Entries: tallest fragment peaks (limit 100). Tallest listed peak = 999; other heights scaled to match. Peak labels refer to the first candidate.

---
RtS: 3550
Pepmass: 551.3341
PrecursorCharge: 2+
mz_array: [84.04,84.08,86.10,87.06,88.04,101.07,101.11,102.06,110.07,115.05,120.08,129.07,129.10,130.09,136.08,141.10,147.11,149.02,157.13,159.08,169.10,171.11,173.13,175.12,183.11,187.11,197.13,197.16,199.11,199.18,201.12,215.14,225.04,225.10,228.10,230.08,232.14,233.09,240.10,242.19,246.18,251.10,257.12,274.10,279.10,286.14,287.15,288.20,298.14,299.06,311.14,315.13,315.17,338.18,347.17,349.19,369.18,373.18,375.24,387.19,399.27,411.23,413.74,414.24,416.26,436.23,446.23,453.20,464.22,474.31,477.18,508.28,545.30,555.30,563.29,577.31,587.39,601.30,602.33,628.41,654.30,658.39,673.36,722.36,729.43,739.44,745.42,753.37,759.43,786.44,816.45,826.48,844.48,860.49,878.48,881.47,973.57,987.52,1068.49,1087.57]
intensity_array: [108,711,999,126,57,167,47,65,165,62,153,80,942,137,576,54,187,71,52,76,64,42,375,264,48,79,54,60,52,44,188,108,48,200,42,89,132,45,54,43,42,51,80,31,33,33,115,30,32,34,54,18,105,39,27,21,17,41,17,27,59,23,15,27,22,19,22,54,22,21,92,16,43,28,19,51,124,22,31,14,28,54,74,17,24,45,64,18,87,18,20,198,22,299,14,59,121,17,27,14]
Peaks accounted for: y1 = 175.12, y2 = 288.20, y3 = 375.24, y4 = 474.31, y5 = 587.39, y7 = 759.43, y8 = 860.49, y9 = 973.57, b2 = 242.19, a1 = 101.11, internal TGD = 274.10, internal GDL = 286.14, internal LTGD = 387.19, imm(K-NH3) = 84.08, imm(L/I) = 86.10, imm(D) = 88.04
Likeliest peptide: KLTGDLVSLR (prob. 0.99)
PTMs: none
Calculated monoisotopic mass: 1100.6554 Da
Mass error: -1.6 ppm
Explained intensity: 30%
From protein: fumarate hydratase (G4VB23)
Observed mass: 1100.654 Da

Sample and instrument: The sample was obtained from Schistosoma mansoni. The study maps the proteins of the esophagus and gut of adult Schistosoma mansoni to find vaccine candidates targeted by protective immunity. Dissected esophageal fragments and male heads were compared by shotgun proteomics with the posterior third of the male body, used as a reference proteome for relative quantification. Sample details: material: male head; time: adult, 45 days after mouse infection; sex: male. Enzymatic digestion was performed using trypsin.